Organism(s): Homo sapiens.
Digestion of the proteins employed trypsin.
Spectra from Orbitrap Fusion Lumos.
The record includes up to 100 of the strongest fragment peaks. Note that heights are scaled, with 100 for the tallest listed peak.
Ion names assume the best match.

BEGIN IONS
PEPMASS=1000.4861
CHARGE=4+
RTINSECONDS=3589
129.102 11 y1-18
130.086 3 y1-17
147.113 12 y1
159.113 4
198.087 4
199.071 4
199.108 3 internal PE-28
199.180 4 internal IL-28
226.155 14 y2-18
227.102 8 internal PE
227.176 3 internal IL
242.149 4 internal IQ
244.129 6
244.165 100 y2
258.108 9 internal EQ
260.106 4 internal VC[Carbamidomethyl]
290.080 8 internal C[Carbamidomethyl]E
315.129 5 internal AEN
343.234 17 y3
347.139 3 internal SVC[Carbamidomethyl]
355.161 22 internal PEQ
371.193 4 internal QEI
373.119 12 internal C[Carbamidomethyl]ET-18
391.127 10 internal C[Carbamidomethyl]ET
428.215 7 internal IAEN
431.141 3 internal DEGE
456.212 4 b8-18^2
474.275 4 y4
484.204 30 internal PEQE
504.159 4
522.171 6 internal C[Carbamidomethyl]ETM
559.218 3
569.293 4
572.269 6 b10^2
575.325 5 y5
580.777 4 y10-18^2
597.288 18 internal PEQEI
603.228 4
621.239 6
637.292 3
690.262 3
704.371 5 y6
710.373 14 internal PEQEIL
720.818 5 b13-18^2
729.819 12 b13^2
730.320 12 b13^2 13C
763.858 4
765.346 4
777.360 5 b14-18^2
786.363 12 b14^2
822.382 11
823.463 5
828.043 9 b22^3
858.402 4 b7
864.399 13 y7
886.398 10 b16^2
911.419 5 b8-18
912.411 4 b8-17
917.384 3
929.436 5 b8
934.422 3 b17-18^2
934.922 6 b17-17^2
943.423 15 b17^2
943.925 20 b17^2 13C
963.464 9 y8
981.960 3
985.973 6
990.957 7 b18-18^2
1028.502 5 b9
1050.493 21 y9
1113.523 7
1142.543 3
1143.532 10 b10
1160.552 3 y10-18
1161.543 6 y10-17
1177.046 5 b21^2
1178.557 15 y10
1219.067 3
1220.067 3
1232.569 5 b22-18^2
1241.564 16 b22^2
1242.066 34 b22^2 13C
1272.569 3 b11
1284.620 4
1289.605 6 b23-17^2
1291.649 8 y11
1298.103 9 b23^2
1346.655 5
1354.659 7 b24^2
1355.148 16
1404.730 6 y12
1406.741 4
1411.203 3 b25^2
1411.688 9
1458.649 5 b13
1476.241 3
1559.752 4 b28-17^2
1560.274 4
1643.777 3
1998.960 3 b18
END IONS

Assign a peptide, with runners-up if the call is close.
EKEERGEAVDEGEIAENLPEQEILIQSVC[Carbamidomethyl]ETMVPK (99%)

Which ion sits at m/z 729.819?
The ion b13^2 gives the peak at m/z 729.819; it corresponds to the first 13 residues (EKEERGEAVDEGE), charge 2+.

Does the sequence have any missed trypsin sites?
2 in total, after K2 and R5.

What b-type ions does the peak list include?
b7, b8, b9, b10, b11, b13, b14, b16, b17, b18, b21, b22, b23, b24 and b25.